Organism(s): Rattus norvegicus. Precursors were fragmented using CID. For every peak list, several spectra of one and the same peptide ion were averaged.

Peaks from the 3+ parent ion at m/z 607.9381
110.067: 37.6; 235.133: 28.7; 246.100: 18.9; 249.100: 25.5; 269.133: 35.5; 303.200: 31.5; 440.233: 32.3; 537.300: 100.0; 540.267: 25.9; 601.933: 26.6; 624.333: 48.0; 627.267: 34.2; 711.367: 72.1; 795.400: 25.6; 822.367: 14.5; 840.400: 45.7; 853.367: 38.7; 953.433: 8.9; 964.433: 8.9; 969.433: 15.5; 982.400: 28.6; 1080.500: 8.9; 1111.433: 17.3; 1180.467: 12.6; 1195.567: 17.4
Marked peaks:
* 440.23 = y3
* 537.30 = y4
* 624.33 = y5
* 711.37 = y6
* 840.40 = y7
* 969.43 = y8
* 1195.57 = y10
* 627.27 = b6
* 853.37 = b8
* 982.40 = b9
* 1111.43 = b10
* 822.37 = y7-18
* 1080.50 = y9-18
* 964.43 = b9-18
* 1180.47 = b11-18
* 601.93 = parent-18^3
Interpretation: VSEHSSPEEESSPHQR (0.90)
Elemental formula: C73H112N24O31; Theoretical neutral mass: 1820.7925 Da; Share of listed intensity explained: 69%; Bonds covered: 7 of 15; Source protein: Protein phosphatase 1 regulatory subunit 1B (Ppp1r1b, Q6J4I0); Species: Rattus norvegicus; Stretches of unproven order: V1-S6, P7-E8, H14-R16